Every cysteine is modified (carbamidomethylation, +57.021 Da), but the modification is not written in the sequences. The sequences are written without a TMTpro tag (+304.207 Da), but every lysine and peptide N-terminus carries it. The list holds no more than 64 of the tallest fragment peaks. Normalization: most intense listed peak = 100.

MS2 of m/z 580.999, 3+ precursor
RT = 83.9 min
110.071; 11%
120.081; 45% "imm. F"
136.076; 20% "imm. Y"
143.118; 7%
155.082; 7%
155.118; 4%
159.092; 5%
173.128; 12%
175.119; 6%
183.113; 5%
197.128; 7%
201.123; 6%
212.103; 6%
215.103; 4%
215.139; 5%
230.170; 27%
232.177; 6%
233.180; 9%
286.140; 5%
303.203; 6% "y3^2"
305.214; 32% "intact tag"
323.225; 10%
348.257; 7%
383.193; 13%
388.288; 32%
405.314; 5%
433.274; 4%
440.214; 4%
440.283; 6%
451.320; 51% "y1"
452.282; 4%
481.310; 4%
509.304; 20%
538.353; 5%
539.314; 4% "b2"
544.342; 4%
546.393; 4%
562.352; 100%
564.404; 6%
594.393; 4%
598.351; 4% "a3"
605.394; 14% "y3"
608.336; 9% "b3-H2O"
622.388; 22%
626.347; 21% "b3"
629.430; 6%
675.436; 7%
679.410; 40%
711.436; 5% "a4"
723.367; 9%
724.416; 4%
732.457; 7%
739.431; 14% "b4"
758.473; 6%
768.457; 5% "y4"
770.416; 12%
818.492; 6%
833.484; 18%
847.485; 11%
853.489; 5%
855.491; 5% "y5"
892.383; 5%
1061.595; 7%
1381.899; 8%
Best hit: SFSIFSYAT[-18.0106]K
Match confidence: 85%
Runners-up: other (15%)
Monoisotopic mass: 1739.9744 Da | Share of listed intensity explained: 30% | Protein match: C-reactive protein (Crp, P48199) | Protein positions: 65-74 | Species: Rattus norvegicus | Residues the ladder does not order: S1-F2, A8-T9

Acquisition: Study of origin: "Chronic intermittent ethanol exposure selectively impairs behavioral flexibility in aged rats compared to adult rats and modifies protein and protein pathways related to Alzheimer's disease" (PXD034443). The sample under study is from Rattus norvegicus. Experimental condition: material: hippocampus; time: young adult (8 weeks old at start); tmt mix: ethanol gavage and water gavage rats; fraction: 24. The digest was prepared with trypsin. The instrument used was Q Exactive HF.